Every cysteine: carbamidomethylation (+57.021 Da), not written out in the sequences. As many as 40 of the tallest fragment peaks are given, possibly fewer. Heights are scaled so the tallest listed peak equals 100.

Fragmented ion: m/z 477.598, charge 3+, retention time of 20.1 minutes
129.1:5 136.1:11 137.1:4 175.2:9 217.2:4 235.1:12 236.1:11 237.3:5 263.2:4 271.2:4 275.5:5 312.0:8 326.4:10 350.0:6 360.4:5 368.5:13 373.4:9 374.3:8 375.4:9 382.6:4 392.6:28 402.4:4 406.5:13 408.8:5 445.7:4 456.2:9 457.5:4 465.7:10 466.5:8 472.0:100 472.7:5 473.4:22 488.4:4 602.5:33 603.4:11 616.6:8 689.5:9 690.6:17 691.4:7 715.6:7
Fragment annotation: 175.2 is y1 +R, 402.4 is y3 +NL, 473.4 is y4 +A, 602.5 is y5 +E, 715.6 is y6 +I, 488.4 is y8++ +EM, 616.6 is y10++ +KK, 406.5 is b7-H2O++, 456.2 is b4 or y4-NH3, 472.0 is parent-H2O+++, 603.4 is y5 13C
Sequence: QAKKEMIEANLR, firm
Elemental formula: C60H107N19O19S
Intensity explained: 48%
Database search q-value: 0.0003
Protein match: RNA polymerase sigma factor RpoD (rpoD, A0A2N9AYB8)
Protein positions: 427-438
Protein's organism: Methylorubrum extorquens
Precursor neutral mass: 1429.772 Da

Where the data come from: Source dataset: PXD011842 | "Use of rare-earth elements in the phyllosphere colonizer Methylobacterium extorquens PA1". Taxonomy: Methylorubrum extorquens PA1. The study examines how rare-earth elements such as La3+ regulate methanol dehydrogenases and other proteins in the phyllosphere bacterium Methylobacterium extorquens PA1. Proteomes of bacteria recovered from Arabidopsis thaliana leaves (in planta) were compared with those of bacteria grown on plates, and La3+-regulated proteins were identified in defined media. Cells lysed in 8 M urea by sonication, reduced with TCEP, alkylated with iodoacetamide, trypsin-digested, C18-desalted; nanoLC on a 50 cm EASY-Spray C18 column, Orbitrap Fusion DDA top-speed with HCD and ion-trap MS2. Recorded for this sample: strain: PA1; material: bacterial cells. Proteins were subjected to digestion with trypsin. Instrument: Orbitrap Fusion (fragmentation by HCD). Low-resolution MS/MS; allow 0.5 m/z on fragment masses.